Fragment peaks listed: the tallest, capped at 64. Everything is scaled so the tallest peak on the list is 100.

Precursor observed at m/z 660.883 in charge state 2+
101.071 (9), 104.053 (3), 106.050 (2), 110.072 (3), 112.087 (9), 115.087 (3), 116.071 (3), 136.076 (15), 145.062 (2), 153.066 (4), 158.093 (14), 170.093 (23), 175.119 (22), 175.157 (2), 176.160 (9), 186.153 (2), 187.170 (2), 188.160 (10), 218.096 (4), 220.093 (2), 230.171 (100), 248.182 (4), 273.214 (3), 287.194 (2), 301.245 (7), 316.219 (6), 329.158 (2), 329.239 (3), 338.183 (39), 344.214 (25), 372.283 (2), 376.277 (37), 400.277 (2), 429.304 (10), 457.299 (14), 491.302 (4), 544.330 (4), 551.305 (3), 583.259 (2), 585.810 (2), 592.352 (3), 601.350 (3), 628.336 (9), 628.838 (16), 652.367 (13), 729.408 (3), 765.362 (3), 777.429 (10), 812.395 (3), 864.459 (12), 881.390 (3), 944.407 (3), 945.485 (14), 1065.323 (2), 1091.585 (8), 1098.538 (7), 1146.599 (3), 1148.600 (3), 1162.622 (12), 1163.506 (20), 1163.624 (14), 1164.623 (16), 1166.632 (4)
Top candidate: [+229.1629]-NLSGQTDK[+229.1629] (99%)
Molecular formula: C50[13C]8H99N13[15N]2O19 | Order taken from the database: none
Fragment assignments:
ion	m/z
immonium Q	101.071
cleaved tag	230.171
a(1)	316.219
b(1)	344.214
y(1)	376.277
a(2)	429.304
b(2)	457.299
y(2)	491.302
b(3)	544.330
y(3)	592.352
b(4)	601.350
p-NH3²⁺	652.367
b(5)	729.408
y(5)	777.429
y(6)	864.459
b(7)	945.485

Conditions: The proteins underwent trypsin digestion. Run on Q Exactive HF.